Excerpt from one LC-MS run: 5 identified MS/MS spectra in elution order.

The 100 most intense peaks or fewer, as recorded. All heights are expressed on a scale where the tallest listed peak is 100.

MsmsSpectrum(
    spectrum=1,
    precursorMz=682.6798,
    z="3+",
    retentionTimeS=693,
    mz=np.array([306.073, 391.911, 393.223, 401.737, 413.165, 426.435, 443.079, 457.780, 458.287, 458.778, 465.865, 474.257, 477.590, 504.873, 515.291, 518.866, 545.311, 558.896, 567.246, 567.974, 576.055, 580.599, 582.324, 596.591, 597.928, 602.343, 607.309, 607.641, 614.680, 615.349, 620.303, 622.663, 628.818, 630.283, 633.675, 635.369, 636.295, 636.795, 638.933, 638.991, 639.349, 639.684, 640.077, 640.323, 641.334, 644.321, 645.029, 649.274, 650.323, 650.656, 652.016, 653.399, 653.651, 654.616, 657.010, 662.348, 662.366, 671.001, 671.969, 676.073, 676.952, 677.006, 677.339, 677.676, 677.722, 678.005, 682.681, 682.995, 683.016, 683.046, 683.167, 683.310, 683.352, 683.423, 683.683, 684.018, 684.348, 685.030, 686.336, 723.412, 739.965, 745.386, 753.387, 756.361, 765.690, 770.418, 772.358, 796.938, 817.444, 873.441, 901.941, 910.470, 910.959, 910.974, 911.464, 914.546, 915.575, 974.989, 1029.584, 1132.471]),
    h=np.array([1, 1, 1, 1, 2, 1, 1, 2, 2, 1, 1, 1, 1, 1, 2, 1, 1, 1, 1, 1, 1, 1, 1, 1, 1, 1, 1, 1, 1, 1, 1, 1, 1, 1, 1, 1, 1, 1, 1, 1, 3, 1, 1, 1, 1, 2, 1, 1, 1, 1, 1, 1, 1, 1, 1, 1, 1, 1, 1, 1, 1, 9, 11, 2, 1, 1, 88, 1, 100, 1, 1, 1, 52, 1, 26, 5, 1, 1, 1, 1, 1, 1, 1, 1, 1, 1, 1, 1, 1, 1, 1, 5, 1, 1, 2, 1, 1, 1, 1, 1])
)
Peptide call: PEGEKVDFDDIQKKRQN - secure
Bonds covered: 8 of 16
Peak labels: parent^3 iso1 683.016; parent^3 682.681; parent-NH3^3 iso1 677.339; parent-NH3^3 677.006; y(15)^2 910.470; y(8)^2 515.291; b(4) 413.165; y(7)^2 457.780; parent-NH3^3 iso2 677.676; y(12)^2 753.387; y(15)^2 iso1 910.974; y(15)^3 607.309; y(16)^3 iso1 650.656; y(7) 914.546; y(16)^2 974.989; y(15)^3 iso1 607.641; b(10) 1132.471; y(8) 1029.584; y(16)^3 650.323; y(13)^2 817.444; y(15)-NH3^2 901.941; parent-NH3^3 iso3 678.005; y(4) 545.311; b(6) 640.323; y(14)-NH3^2 873.441

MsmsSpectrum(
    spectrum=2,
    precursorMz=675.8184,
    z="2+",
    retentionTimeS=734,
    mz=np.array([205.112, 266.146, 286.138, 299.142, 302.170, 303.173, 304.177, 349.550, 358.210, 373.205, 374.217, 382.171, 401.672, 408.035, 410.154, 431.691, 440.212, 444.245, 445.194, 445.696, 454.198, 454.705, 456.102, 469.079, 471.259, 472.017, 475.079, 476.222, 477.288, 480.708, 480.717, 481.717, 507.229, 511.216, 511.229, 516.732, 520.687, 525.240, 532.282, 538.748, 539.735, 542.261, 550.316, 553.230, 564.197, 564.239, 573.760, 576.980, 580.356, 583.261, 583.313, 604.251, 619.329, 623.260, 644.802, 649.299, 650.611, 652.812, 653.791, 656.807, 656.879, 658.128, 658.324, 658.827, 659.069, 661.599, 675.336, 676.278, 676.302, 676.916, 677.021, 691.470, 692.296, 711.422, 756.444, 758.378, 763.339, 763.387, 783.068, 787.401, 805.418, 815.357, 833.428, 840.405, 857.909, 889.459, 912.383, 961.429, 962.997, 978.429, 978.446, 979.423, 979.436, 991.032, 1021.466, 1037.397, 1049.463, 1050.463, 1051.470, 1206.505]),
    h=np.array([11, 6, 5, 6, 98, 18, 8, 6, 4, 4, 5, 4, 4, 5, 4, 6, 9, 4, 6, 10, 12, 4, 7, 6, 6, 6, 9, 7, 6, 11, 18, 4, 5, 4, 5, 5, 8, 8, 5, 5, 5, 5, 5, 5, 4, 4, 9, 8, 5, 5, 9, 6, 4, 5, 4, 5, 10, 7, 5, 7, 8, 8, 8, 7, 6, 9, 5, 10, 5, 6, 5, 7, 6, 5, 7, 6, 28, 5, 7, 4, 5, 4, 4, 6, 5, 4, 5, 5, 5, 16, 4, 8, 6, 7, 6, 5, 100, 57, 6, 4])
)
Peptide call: RDYEQAGSAAPSV - secure
Bonds covered: 7 of 12
Peak labels: b(10) 1049.463; y(3) 302.170; b(10) iso1 1050.463; b(6) 763.339; y(3) iso1 303.173; b(9) 978.429; b(8)^2 454.198; b(9)-H2O^2 480.708; b(11)^2 573.760; y(3) iso2 304.177; b(10)^2 525.240; b(9) iso1 979.436; b(10) iso2 1051.470; b(5) 692.296; a(10) 1021.466; b(8)-H2O^2 445.194; b(7)-H2O^2 401.672; b(4) 564.239; y(9) 787.401; y(4) 373.205; b(6)^2 382.171; y(5) 444.245

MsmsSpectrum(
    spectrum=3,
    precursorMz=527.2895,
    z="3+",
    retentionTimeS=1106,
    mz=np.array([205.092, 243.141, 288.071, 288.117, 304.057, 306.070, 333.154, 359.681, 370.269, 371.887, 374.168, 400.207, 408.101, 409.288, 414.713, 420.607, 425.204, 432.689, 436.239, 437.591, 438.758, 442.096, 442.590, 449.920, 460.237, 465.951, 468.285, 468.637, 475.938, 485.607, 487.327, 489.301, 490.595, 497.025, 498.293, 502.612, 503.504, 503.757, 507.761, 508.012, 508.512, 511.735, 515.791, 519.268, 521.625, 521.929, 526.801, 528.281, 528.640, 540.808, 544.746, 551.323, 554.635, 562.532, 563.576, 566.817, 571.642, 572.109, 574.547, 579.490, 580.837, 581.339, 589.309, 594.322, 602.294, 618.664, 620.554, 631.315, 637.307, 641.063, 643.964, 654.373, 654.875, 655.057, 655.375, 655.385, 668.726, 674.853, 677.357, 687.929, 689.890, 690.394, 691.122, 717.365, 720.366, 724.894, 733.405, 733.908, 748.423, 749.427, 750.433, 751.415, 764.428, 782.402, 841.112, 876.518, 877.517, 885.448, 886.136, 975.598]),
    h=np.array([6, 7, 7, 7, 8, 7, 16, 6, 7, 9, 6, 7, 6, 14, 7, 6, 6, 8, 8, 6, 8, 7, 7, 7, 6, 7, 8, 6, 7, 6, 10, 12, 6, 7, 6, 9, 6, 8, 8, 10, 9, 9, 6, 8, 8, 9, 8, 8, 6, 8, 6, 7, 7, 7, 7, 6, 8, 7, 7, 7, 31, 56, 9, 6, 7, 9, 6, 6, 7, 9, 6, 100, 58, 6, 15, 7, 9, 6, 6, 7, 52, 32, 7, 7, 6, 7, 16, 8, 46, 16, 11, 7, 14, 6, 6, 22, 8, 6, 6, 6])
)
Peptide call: GGSAFGQVKSSVSQIK - secure
Bonds covered: 9 of 15
Peak labels: y(12)^2 654.373; y(12)^2 iso1 654.875; y(13)^2 689.890; y(7) 748.423; y(13)^2 iso1 690.394; y(11)^2 580.837; y(8) 876.518; y(14)^2 733.405; FGQ internal 333.154; y(7) iso1 749.427; y(12)^2 iso2 655.375; y(7) iso2 750.433; y(14)^2 iso1 733.908; b(11)^2 503.757; y(8)^2 438.758; y(8) iso1 877.517; y(14)-NH3^2 724.894; b(10)^2 460.237; y(9) 975.598

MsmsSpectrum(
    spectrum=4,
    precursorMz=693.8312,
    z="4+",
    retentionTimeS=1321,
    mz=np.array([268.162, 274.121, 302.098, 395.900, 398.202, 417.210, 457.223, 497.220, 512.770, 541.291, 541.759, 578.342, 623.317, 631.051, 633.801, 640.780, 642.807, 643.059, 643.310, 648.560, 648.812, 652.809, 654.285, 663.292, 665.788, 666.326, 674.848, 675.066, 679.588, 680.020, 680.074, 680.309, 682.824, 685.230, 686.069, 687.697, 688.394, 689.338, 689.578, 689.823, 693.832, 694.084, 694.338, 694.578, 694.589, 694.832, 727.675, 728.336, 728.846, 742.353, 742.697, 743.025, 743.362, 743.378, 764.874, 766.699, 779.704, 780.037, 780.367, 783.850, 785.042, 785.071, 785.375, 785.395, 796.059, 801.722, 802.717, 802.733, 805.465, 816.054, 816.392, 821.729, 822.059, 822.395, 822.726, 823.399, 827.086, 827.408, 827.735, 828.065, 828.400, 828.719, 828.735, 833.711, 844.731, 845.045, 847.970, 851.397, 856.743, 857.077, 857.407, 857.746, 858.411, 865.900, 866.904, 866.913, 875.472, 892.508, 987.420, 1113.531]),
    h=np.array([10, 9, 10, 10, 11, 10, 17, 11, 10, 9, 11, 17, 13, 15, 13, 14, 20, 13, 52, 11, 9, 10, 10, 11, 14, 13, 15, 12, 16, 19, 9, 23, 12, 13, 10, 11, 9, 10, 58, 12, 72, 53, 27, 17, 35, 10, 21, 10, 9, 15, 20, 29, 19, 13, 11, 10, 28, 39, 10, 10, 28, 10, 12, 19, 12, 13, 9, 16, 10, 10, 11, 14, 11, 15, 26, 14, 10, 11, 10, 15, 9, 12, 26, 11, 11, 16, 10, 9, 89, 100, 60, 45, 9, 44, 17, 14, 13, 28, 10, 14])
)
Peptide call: GFSQQTQHKGFAMDEGMSQVRKQF - probable
Bonds covered: 8 of 23
Peak labels: y(22)^3 iso1 857.077; y(22)^3 856.743; parent^4 693.832; y(22)^3 iso2 857.407; parent-NH3^4 689.578; parent^4 iso1 694.084; y(22)^3 iso3 857.746; y(15)^2 865.900; parent^4 iso3 694.589; y(20)^3 785.042; y(7) 892.508; parent^4 iso2 694.338; y(22)^4 642.807; y(4) 578.342; y(19)^3 742.353; y(22)^4 iso1 643.059; y(7)-NH3 875.472; y(20)^3 iso1 785.375; parent-NH3^4 iso1 689.823; b(10)-NH3^2 541.759; DEG internal 302.098; parent-H2O^4 689.338; y(12)^2 728.336; y(6) 805.465; b(3)-H2O 274.121

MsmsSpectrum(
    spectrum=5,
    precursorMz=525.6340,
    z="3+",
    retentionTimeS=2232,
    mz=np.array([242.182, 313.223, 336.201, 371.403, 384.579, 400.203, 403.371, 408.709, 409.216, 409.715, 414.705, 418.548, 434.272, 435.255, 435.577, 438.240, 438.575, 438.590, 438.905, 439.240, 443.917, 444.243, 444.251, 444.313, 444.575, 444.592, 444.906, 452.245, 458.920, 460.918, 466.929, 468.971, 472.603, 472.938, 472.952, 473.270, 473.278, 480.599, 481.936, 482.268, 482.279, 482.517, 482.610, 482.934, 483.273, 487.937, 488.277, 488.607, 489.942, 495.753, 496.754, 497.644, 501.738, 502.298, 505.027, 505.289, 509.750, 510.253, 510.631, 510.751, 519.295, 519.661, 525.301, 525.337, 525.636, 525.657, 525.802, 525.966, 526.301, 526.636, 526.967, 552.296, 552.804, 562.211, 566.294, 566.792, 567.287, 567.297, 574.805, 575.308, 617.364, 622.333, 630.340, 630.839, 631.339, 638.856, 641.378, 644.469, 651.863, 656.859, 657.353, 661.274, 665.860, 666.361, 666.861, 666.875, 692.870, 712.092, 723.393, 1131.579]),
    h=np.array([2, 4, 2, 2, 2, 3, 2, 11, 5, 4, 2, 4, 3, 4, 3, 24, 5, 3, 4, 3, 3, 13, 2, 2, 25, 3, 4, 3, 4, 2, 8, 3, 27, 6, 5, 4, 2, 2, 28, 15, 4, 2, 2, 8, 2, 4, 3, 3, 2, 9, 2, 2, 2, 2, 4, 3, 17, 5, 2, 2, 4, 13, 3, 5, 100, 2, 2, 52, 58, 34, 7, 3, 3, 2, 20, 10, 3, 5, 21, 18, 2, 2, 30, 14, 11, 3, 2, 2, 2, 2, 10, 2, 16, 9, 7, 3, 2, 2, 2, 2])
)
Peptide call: RVRMSADAMLKALL - probable
Bonds covered: 5 of 13
Peak labels: parent^3 525.636; parent^3 iso2 526.301; parent^3 iso1 525.966; parent^3 iso3 526.636; b(5) 630.340; b(10)^2 566.294; b(9)^2 509.750; b(12)^2 665.860; b(7)^2 408.709; b(5) iso1 631.339; b(12)-NH3^2 657.353; b(10)^2 iso1 566.792; b(12)^2 iso1 666.361; b(12)^2 iso2 666.861; b(9)^2 iso1 510.253; b(10)^2 iso2 567.297; LKA internal 313.223; b(7)-NH3^2 400.203; b(10) 1131.579; b(12)-H2O^2 656.859; y(4) 444.313; b(9)^2 iso2 510.751

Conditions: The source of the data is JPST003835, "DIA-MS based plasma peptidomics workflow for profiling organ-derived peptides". The sample derives from Mus musculus. Sample details: material: muscle; extract: endogenous peptide extract. Protease: none. The mass spectrometer was timsTOF HT.